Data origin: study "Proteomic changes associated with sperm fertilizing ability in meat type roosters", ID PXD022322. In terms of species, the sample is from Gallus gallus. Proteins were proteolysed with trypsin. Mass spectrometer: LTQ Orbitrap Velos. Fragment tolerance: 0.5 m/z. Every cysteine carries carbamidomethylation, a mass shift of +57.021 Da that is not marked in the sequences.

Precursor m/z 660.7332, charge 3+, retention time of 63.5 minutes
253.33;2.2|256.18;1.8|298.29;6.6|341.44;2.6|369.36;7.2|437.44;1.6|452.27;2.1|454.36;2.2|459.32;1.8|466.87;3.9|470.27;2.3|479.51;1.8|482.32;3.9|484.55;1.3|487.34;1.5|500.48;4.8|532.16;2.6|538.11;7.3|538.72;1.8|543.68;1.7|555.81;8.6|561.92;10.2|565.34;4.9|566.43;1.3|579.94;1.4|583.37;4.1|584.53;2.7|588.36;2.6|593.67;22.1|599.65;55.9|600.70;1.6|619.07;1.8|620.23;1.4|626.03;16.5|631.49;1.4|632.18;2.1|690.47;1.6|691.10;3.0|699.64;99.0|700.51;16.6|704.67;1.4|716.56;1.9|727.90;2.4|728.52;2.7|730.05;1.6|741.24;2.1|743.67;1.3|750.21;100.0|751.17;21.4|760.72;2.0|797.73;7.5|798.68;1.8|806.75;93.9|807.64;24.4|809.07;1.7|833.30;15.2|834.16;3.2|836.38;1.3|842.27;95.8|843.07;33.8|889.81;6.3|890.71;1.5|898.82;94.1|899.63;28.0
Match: ALLALTPTLEKLQEVKGR [high, 99%]
Elemental formula: C89H158N24O26
Precursor error: -0.1 ppm
Matched intensity: 70%
Backbone bonds with an ion: 6 of 17
Protein's organism: Gallus gallus
Residues whose order the peaks leave open: A1-L2, P7-Q13, E14-R18
Ion assignments:
588.36: y5
699.64: y12^2+
750.21: y13^2+
806.75: y14^2+
842.27: y15^2+
561.92: y15^3+
898.82: y16^2+
599.65: y16^3+
298.29: b3
369.36: b4
482.32: b5
583.37: b6
833.30: y15-H2O^2+
555.81: y15-H2O^3+
565.34: b6-H2O
566.43: b6-H2O isotope